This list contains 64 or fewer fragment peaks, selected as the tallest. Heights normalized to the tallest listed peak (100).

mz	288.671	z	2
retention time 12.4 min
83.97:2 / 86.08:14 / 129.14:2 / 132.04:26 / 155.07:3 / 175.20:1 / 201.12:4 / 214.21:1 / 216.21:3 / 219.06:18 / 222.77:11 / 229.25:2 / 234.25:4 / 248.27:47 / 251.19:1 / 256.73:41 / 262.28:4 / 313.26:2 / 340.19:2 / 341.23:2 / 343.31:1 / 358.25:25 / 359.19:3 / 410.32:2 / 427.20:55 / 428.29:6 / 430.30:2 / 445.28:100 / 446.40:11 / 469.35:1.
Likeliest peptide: not identified

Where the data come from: The sample comes from Homo sapiens. Experimental condition: material: plasma; extract: pull-down eluate, SDS-PAGE gel band, trypsin and chymotrypsin in-gel digest; fraction: gel spot 37. Proteins were cut into peptides with trypsin. Spectra from LTQ Orbitrap, fragmentation method CID. Fragment m/z values are accurate only to about 0.5.